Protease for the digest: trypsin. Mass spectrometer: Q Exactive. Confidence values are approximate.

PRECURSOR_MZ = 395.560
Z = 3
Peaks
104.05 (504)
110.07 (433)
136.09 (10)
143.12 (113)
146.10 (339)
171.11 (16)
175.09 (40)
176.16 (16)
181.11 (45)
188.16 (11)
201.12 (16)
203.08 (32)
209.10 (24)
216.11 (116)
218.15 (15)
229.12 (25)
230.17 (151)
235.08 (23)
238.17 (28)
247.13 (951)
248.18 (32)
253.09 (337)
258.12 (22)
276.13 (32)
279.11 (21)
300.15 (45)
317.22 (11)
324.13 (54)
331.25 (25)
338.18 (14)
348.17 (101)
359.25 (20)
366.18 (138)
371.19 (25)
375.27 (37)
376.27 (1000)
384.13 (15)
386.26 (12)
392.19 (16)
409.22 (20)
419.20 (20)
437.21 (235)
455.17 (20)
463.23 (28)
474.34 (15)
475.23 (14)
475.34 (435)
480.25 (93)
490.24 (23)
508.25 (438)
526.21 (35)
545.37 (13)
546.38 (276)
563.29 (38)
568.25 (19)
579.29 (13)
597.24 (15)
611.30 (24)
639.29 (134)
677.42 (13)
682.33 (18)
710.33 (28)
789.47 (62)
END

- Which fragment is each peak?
  y1 +K[TMT6plex] at 376.27, y2 +V at 475.34, y2^2 at 238.17, y3 +A at 546.38, y4 +M at 677.42, b2 +HD at 253.09, b3 +L at 366.18, b4 +A at 437.21, b5 +A at 508.25, b6 +M at 639.29, b7 +A at 710.33, y1-NH3 at 359.25, b2-H2O at 235.08, b3-H2O at 348.17, b4-H2O at 419.20, b5-H2O at 490.24, a3 at 338.18, a4 at 409.22, a5 at 480.25, a6 at 611.30, a7 at 682.33, int. AV-CO at 143.12, int. AV at 171.11, int. AM-CO at 175.09, int. DL-CO at 201.12, int. AM at 203.08, int. DL at 229.12, int. DLA at 300.15, int. DLAA at 371.19, immonium M at 104.05, immonium H at 110.07, intact tag at 230.17

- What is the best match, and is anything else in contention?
  HDLAAMAVK[TMT6plex]
Conf.: near certain, 99%